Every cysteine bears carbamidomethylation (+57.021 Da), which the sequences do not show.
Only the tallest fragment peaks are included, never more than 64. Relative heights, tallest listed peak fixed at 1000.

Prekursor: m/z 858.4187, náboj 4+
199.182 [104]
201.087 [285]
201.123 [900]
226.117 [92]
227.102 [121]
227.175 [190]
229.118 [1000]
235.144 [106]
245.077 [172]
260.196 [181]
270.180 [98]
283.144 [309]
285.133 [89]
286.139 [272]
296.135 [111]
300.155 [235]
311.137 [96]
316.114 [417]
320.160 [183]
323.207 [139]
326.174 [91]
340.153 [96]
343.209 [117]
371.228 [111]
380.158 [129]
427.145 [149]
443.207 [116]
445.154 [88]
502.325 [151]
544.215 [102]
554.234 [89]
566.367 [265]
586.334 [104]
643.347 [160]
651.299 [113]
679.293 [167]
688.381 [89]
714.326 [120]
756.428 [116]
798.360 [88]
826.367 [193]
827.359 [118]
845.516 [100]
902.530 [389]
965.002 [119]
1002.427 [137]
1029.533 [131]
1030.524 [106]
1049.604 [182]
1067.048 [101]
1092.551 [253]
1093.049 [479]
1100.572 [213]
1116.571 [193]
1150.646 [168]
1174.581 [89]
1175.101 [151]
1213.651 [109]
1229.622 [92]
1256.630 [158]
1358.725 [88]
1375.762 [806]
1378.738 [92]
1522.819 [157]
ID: VEAEDLGVYYCWQGTHFPQTFGGGTKLEIK [0.90]
Monoisotopic mass: 3429.6340 Da
Precursor error: +3.4 ppm
Intensity explained: 56%
Cleavages seen: 12 of 29
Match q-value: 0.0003
Observed mass: 3429.646 Da
Peak annotations:
260.196: y2
502.325: y4
845.516: y8
902.530: y9
1049.604: y10
1150.646: y11
1375.762: y13
688.381: y13^2
1522.819: y14
229.118: b2
300.155: b3
544.215: b5
714.326: b7
371.228: y3-H2O
1358.725: y13-NH3
965.002: y18-NH3^2
201.123: a2
201.087: int. EA
226.117: int. PQ
245.077: int. ED
270.180: int. LGV
285.133: int. HF
286.139: int. DLG
296.135: int. GTH
316.114: int. AED
320.160: int. GVY
443.207: int. GTHF
445.154: int. EAED
Another precursor seems to contribute: LLIYLASNLESGVPAR, charge 2, m/z 858.49; its peaks: b2 227.175, y3 343.209, y6 586.334, y10 1029.533, y11 1100.572, y12 1213.651

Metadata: The digest was prepared with trypsin. Mass spectrometer: Q Exactive. Fragmentation method: HCD.